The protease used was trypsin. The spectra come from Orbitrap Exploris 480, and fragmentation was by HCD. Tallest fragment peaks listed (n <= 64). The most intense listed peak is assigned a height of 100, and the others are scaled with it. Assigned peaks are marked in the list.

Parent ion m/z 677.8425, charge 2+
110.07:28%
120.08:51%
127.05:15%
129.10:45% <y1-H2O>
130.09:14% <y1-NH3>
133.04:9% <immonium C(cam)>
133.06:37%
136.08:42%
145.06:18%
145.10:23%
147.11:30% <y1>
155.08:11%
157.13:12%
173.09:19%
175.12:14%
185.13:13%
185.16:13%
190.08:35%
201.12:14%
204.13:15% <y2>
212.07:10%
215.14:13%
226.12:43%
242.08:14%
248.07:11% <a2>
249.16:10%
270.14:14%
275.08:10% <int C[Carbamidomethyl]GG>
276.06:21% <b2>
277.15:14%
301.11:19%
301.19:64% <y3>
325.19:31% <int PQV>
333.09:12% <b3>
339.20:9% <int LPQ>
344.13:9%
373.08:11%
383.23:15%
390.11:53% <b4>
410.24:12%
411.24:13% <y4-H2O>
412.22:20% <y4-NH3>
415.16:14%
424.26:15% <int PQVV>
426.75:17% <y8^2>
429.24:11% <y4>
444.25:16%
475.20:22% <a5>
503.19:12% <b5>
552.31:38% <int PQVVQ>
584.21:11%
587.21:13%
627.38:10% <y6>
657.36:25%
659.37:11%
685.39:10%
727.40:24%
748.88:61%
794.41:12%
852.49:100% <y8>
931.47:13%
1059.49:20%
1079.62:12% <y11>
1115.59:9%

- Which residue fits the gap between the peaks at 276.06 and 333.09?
  The spacing of 57.03 matches glycine (G), whose residue mass is 57.02.

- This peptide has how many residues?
  Peptide length = 13 residues.

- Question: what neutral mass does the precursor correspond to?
  With 1.00728 as the proton mass, (m/z − 1.00728) × 2 = 1353.670 Da.

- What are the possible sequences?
  DC[Carbamidomethyl]GGLPQVVQPGK
Reliability: almost certain
Could also be: none found

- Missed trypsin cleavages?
  Missed sites: 0.